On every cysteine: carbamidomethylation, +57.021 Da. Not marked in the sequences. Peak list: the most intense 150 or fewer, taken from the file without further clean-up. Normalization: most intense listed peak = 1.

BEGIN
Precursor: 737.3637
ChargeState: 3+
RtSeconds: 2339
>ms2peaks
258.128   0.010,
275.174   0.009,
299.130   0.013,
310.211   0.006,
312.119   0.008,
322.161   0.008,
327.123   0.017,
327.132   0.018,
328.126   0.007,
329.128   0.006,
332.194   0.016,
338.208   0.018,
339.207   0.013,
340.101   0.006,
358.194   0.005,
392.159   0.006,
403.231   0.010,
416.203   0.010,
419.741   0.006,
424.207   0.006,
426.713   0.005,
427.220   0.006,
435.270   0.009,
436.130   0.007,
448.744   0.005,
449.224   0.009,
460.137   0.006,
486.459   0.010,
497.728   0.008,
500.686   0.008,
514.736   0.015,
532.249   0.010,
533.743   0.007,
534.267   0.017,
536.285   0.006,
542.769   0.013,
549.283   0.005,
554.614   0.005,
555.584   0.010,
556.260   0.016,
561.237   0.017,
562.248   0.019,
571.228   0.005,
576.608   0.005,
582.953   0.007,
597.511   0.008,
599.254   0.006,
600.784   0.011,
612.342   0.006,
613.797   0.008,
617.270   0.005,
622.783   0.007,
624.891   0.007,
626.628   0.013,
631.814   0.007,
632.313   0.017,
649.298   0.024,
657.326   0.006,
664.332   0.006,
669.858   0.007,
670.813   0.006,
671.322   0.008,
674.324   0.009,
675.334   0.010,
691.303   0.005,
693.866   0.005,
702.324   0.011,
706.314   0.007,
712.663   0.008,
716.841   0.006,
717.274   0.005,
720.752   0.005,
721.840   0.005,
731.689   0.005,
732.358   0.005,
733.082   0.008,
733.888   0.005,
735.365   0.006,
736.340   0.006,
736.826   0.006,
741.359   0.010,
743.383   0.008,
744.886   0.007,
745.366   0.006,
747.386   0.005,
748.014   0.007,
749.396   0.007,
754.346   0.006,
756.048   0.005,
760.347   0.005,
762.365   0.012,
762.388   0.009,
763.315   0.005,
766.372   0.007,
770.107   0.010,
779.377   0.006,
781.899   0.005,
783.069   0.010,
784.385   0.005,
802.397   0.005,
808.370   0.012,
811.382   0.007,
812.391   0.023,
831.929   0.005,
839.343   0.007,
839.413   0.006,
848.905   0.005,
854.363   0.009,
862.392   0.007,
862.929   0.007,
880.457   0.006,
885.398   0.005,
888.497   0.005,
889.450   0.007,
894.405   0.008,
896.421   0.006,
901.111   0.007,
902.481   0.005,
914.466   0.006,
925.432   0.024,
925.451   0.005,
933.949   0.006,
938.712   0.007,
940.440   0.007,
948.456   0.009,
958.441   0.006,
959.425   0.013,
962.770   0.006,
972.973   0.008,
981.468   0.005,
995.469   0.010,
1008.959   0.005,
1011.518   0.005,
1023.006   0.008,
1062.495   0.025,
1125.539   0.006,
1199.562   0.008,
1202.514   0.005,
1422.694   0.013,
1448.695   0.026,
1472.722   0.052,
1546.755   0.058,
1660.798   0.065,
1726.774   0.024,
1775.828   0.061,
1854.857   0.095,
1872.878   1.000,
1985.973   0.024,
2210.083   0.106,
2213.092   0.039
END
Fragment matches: [(275.174, "y2"), (332.194, "y3"), (403.231, "y4"), (534.267, "y5"), (649.298, "y6"), (762.388, "y7"), (948.456, "y8"), (1062.495, "y9"), (1199.562, "y10"), (1546.755, "y13"), (1660.798, "y14"), (1775.828, "y15"), (1872.878, "y16"), (1985.973, "y17"), (338.208, "b3"), (664.332, "b6"), (1011.518, "b9"), (631.814, "b11++"), (1448.695, "b12"), (745.366, "y7-NH3"), (716.841, "y12-NH3++"), (1854.857, "y16-H2O"), (743.383, "b7-H2O"), (310.211, "a3"), (731.689, "p-NH3+++"), (2210.083, "p"), (327.132, "int PDN"), (561.237, "int PDNPH"), (674.324, "int PDNPHL")]
First choice: (pyro)-ELIPDNPHLHNWLDMAGQK, 70% or anything else, 30%
Measured neutral mass: 2209.069 Da

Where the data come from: Sample from Caulobacter vibrioides NA1000. Sample conditions: strain: NA1000; material: whole cells. The peptides come from proteins digested with trypsin. Data acquired on timsTOF Pro.